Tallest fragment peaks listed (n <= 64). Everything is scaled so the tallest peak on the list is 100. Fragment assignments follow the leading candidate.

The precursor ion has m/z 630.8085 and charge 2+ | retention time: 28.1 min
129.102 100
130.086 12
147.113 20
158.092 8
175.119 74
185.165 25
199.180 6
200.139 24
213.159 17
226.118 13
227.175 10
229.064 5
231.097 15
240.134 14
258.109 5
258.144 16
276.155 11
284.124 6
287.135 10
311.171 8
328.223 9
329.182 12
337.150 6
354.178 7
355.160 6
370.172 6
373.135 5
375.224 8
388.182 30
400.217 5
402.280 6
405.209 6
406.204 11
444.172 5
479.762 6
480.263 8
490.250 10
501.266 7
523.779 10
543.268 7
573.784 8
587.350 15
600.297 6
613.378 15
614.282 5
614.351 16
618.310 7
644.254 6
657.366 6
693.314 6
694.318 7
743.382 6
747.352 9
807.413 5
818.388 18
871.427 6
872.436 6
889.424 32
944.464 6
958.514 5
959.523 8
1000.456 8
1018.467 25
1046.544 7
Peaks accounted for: y(1)-H2O = 129.102 | y(8) = 889.424 | y(9) = 1018.467 | y(1) = 147.113 | y(7) = 818.388 | y(2)-H2O = 258.144 | b(2)-NH3 = 226.118 | y(1)-NH3 = 130.086 | internal KEA = 329.182 | y(2) = 276.155 | y(4) = 490.250 | y(6) = 747.352 | y(10) 2+ = 573.784 | y(3) = 375.224 | internal KEA-H2O = 311.171 | y(9)-H2O = 1000.456 | y(5) = 618.310 | b(3)-H2O = 354.178 | b(3)-NH3 = 355.160 | y(5)-H2O = 600.297 | internal KEAA = 400.217 | internal EQD = 373.135 | internal AEQD = 444.172
Sequences that fit:
  [+43.0058]-AKEAAEQDVEK (prob. 0.99)
Modifications: carbamylation on the N-terminus
Formula: C51H85N15O22
Calculated monoisotopic mass: 1259.5994 Da
Mass error: +2.4 ppm
Matched intensity: 44%
Bond coverage: 10 of 10
Species: Homo sapiens
Order taken from the database: none

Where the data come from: Biological source: Homo sapiens. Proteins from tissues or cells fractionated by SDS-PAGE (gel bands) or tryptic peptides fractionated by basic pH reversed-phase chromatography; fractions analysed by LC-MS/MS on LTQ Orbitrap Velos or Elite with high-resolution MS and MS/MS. Experimental condition: clinical group: histologically normal; time: fetal; material: liver; extract: basic reversed-phase peptide fractionation; method: basic reversed-phase fractionation, LTQ Orbitrap Elite; fraction: 25. The sample was digested using trypsin. The fragments were produced by HCD.